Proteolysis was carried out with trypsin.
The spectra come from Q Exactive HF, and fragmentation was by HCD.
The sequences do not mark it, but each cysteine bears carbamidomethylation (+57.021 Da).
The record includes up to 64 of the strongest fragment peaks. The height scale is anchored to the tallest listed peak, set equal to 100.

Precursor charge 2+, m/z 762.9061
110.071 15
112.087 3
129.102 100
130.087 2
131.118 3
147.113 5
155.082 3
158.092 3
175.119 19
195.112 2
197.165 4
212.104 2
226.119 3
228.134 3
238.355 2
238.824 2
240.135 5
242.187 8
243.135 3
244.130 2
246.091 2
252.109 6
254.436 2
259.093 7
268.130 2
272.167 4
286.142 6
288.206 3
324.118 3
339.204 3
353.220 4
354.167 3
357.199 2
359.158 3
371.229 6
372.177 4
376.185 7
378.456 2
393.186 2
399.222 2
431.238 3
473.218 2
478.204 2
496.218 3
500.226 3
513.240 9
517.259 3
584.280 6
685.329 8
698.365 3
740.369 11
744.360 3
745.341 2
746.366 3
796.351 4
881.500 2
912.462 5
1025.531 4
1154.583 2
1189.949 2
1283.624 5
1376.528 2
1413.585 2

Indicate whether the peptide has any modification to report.
No.

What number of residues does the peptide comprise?
Number of residues: 13.

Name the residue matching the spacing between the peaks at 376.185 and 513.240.
The distance between the peaks is 137.055, which fits the residue mass of histidine (H), 137.059.

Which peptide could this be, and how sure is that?
LKEELVQTAHNDK (almost certain, 99%)

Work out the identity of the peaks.
110.071	immonium H
129.102	y1-H2O
130.087	y1-NH3
147.113	y1
242.187	b2
244.130	y2-H2O
353.220	b3-H2O
354.167	EEL-H2O internal
359.158	y3-NH3
371.229	b3
372.177	EEL internal
376.185	y3
496.218	y4-NH3
513.240	y4
584.280	y5
685.329	y6
796.351	y7-NH3
912.462	y8
1025.531	y9
1154.583	y10
1283.624	y11

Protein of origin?
Cilia- and flagella-associated protein 52 (CFAP52, A8ILK1), residues 312 to 324; it is shared, with other genes numbering 1.

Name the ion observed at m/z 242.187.
The peak at m/z 242.187 is b2: the first 2 residues (LK), charge 1+.

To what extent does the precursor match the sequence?
The calculated m/z comes out at 762.9045, for an error of +2.1 ppm.

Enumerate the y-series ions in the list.
y1, y3, y4, y5, y6, y8, y9, y10 and y11.